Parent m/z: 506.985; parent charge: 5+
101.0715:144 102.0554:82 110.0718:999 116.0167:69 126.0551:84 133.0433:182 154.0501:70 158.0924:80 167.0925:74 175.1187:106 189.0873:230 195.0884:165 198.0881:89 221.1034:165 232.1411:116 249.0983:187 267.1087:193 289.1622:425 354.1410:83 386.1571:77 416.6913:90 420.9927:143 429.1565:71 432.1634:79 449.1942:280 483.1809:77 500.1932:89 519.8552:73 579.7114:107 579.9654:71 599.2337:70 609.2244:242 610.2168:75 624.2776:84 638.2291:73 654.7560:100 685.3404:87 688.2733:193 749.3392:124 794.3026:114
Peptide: unidentified

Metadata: Proteins were cut into peptides with trypsin. Mass spectrometer: Q Exactive HF. Fragmentation method: HCD.